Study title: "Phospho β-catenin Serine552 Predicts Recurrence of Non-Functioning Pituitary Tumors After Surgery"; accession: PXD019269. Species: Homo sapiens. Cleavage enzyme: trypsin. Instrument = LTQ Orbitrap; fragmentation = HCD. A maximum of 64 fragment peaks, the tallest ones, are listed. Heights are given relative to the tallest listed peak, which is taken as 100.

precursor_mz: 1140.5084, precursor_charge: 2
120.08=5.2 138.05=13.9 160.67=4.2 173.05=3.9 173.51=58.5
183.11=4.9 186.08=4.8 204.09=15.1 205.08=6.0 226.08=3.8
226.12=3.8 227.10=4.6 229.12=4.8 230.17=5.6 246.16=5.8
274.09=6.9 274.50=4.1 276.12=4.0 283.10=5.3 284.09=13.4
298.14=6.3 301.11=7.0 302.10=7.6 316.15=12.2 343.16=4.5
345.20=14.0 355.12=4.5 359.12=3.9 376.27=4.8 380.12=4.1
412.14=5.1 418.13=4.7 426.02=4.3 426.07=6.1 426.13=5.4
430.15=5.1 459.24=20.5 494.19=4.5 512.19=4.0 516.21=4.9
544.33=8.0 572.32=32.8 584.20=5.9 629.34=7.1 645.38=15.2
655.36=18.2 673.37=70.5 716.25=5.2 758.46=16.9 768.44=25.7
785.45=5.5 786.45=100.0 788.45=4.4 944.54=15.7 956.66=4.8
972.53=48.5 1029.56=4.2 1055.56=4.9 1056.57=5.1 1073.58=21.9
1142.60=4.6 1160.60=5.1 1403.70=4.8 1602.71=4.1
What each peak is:
y2	205.08
y3	276.12
b1	345.20
b2	459.24
b3	572.32
b4	673.37
b5	786.45
b6	972.53
b7	1073.58
b10	1403.70
y5-H2O	430.15
b4-H2O	655.36
b5-H2O	768.44
b7-H2O	1055.56
b8-H2O	1142.60
a3	544.33
a4	645.38
a5	758.46
a6	944.54
int. GD	173.05
int. GDE-H2O	284.09
int. QGD	301.11
int. GDE	302.10
int. GDEG	359.12
cleaved tag	230.17
b7-H2O iso1	1056.57
First choice: [+229.1629]-DNLTLWTSENQGDEGDAGE
Match probability: 99%
PTMs: a TMT 6/10/11-plex tag on the N-terminus; Error: -0.3 ppm; Matched intensity: 64%; Bonds covered: 10 of 18; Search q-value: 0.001; Protein: 14-3-3 protein beta/alpha (YWHAB, P31946); Residues: 225-243; Precursor neutral mass: 2279.002 Da